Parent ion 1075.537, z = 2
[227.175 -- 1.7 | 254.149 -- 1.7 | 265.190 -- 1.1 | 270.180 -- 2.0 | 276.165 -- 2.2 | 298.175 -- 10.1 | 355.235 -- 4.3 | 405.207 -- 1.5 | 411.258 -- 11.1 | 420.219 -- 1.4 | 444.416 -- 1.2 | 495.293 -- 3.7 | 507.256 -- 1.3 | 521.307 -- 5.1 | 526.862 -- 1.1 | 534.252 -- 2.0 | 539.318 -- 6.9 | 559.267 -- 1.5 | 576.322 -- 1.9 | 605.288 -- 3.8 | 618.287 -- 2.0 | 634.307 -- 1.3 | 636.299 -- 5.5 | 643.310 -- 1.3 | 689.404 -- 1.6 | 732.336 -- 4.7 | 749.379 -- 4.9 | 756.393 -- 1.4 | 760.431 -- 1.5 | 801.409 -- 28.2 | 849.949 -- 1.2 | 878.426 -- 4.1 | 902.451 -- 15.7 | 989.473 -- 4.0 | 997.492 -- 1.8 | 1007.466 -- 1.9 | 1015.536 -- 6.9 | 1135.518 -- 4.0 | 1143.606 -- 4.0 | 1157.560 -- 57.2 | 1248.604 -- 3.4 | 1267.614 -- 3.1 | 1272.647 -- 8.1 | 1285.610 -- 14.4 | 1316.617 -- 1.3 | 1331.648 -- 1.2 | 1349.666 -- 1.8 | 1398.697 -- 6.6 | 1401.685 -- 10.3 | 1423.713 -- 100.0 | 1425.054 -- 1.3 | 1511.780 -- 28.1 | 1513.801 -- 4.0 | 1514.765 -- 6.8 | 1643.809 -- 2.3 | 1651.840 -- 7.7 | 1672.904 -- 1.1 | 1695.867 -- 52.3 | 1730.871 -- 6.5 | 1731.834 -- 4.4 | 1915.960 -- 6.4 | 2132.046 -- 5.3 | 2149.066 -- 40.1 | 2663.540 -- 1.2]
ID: AYK(+57.02)SELEEQLTPVAEETR
How sure: favoured, 80%
Could also be: (+57.02)-AYKSELEEQLTPVAEETR - outside chance, 5%
Labelled peaks, assuming the first: y2 (276.165), TPV internal (298.175), y3 (405.207), LTPV internal (411.258), b3 (420.219), b4 (507.256), y4 (534.252), b9-H2O++ (559.267), y5 (605.288), b5-H2O (618.287), b5 (636.299), b6 (749.379), y7 (801.409), b7 (878.426), y8 (902.451), b8-H2O (989.473), b8 (1007.466), y9 (1015.536), b9 (1135.518), y10 (1143.606), b10 (1248.604), y11 (1272.647), b11-H2O (1331.648), b11 (1349.666), y12 (1401.685), y13 (1514.765), y14 (1643.809), y15 (1730.871), y16 (1915.960)

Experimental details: Biological source: Homo sapiens. Recorded for this sample: material: cerebrospinal fluid. Proteolysis was carried out with trypsin. MS instrument: Q Exactive. Where isotope peaks gave a fragment's charge, it was converted to its singly charged m/z.